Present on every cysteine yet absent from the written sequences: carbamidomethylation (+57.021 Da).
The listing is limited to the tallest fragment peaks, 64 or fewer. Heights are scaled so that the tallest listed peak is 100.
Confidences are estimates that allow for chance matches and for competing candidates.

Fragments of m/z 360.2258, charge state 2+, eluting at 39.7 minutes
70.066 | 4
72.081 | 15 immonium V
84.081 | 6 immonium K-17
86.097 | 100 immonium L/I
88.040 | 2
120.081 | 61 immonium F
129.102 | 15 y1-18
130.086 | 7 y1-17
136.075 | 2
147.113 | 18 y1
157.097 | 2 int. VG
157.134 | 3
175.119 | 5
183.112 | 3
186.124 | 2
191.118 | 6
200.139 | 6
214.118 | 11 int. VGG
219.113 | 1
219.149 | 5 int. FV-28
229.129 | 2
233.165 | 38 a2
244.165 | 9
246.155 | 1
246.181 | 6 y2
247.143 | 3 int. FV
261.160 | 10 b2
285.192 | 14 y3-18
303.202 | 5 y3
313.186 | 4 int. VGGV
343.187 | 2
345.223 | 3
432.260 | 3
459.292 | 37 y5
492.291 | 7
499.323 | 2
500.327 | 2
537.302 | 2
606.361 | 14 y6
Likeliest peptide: LFVGGVK
Probability correct: 0.95
PTMs: none; Elemental formula: C35H58N8O8; Precursor error: -1.0 ppm; Intensity explained: 85%; Bonds covered: 5 of 6; Neutral mass: 718.437 Da

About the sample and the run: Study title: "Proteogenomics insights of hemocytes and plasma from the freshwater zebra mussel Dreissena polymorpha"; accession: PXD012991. Sample origin: Dreissena polymorpha. Protease used: trypsin. The instrument was Q Exactive.